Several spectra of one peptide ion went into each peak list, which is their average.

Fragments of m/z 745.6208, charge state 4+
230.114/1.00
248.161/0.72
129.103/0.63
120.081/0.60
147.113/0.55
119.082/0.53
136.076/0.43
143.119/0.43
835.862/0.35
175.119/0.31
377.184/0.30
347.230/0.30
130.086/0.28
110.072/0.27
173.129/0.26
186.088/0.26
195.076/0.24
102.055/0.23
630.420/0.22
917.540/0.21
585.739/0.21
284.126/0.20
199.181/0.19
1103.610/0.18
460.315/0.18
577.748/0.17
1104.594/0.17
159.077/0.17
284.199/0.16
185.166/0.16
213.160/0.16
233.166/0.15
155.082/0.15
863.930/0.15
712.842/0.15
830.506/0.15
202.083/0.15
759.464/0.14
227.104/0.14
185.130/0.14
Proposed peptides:
1) TQFM[Oxidation]GPE[Carboxy]GVANVSLSNIAGESAEGLLVTK | fair
2) TQFM[Oxidation]GPEGVANVSLSNIAGE[Carboxy]SAEGLLVTK | speculative
Too few site-determining ions to place the modification firmly.
Ion assignments for the leading candidate: imm E (102.055), imm F (120.081), y1-H2O (129.103), y1-NH3 (130.086), y1 (147.113), internal-GP (155.082), internal-SA (159.077), internal-IA (185.130), internal-LV-CO (185.166), internal-AN (186.088), internal-SN (202.083), internal-LV (213.160), b2 (230.114), y2 (248.161), internal-GLL (284.199), y3 (347.230), b3 (377.184), y4 (460.315), y6 (630.420), y7 (759.464), y8 (830.506), y9 (917.540), y11 (1103.610), y11 13C (1104.594)

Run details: The sample is from Escherichia coli. For these spectra the fragmentation method was HCD.